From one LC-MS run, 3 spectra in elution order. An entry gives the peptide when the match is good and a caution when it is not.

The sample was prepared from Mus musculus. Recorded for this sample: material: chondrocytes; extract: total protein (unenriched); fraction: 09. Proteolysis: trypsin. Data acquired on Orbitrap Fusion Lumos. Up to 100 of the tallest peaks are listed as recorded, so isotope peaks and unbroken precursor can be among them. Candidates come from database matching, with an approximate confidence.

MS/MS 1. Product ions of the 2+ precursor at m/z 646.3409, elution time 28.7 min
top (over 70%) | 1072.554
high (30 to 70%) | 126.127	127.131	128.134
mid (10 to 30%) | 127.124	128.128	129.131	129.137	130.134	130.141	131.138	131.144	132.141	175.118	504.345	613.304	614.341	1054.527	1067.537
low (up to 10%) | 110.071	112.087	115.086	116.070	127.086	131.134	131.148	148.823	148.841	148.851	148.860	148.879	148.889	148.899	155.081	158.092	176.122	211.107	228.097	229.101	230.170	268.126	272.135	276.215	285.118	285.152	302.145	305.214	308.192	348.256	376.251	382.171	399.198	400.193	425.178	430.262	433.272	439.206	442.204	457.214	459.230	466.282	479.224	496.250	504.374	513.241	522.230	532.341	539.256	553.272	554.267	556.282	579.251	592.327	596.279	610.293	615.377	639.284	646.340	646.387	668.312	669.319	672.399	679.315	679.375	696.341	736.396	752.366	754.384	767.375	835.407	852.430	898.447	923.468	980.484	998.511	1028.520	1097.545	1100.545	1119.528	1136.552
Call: (tmtpro)-AGVM(ox)GPP(ox)GNR
Estimated confidence: more likely than not, 75%
Identified fragments:
112.087  imm R-17
126.127  reporter
127.124  reporter
127.131  reporter
128.128  reporter
128.134  reporter
129.131  reporter
129.137  reporter
130.134  reporter
130.141  reporter
131.134  reporter
131.138  reporter
131.144  reporter
131.148  reporter
132.141  reporter
158.092  y1-17
175.118  y1
176.122  y1 M+1
268.126  int. GPP(ox)
272.135  y2-17
285.118  int. P(ox)GN
305.214  intact tag
348.256  a1
376.251  b1
382.171  int. PP(ox)GN
433.272  b2
442.204  y4-17
459.230  y4
504.345  a3
532.341  b3
539.256  y5-17
556.282  y5
596.279  y6-17
613.304  y6
614.341  precursor-64^2
615.377  b4-64
646.340  precursor^2
672.399  b5-64
679.375  b4
696.341  y7-64
736.396  b5
852.430  y9-64

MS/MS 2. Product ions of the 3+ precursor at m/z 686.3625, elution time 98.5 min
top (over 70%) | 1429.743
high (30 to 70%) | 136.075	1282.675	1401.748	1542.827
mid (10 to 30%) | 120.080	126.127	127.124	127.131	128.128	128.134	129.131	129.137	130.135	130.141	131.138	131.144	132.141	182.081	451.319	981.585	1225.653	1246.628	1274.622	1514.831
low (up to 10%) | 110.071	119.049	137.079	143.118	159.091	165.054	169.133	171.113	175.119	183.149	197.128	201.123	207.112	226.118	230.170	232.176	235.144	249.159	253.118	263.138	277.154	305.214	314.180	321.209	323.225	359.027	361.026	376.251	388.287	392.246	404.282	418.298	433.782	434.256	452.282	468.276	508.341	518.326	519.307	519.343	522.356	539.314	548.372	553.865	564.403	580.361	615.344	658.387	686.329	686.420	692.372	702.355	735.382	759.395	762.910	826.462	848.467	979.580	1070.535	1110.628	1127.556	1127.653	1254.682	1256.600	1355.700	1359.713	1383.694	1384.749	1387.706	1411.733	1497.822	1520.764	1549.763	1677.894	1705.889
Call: (tmtpro)-EK(tmtpro)DEDGFLYVAY
Estimated confidence: almost certain, 99%
Identified fragments:
120.080  imm F
126.127  reporter
127.124  reporter
127.131  reporter
128.128  reporter
128.134  reporter
129.131  reporter
129.137  reporter
130.135  reporter
130.141  reporter
131.138  reporter
131.144  reporter
132.141  reporter
136.075  imm Y
137.079  imm Y M+1
143.118  int. VA-28
171.113  int. VA
182.081  y1
235.144  int. YV-28
249.159  int. LY-28
253.118  y2
263.138  int. YV
277.154  int. LY
305.214  intact tag
433.782  b2^2
434.256  b1
762.910  b8-18^2
981.585  b3
1110.628  b4
1225.653  b5
1254.682  a6
1282.675  b6
1401.748  a7
1411.733  b7-18
1429.743  b7
1514.831  a8
1542.827  b8
1677.894  a9
1705.889  b9

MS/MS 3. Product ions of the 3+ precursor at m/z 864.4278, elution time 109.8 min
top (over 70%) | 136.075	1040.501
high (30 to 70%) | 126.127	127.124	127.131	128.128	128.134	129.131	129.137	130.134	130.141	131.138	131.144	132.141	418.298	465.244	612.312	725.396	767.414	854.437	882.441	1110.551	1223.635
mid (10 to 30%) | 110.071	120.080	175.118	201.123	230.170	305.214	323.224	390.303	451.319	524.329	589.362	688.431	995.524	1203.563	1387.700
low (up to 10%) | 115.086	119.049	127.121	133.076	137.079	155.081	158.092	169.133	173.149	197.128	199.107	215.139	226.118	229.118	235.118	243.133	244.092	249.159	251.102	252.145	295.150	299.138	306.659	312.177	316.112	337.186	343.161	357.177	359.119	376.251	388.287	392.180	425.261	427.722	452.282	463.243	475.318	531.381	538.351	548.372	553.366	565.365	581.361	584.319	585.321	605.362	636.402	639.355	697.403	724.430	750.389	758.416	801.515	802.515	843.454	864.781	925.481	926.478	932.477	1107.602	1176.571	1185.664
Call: (tmtpro)-C(cam)FLEADYYIDIDQDVLHR with an M+2 precursor
Estimated confidence: almost certain, 99%
Identified fragments:
110.071  imm H
120.080  imm F
126.127  reporter
127.121  reporter
127.124  reporter
127.131  reporter
128.128  reporter
128.134  reporter
129.131  reporter
129.137  reporter
130.134  reporter
130.141  reporter
131.138  reporter
131.144  reporter
132.141  reporter
136.075  imm Y
137.079  imm Y M+1
158.092  y1-17
175.118  y1
201.123  int. ID-28
215.139  int. LE-28
229.118  int. ID
243.133  int. LE
244.092  int. DQ
295.150  y2-17
305.214  intact tag
312.177  y2
316.112  int. EAD
343.161  int. QDV
357.177  int. IDQ
359.119  int. DQD
392.180  int. YID
425.261  y3
465.244  b1
524.329  y4
584.319  a2
585.321  a2 M+1
612.312  b2
639.355  y5
697.403  a3
725.396  b3
750.389  y6-17
767.414  y6
854.437  b4
882.441  y7
925.481  b5
926.478  b5 M+1
995.524  y8
1040.501  b6
1110.551  y9
1203.563  b7
1223.635  y10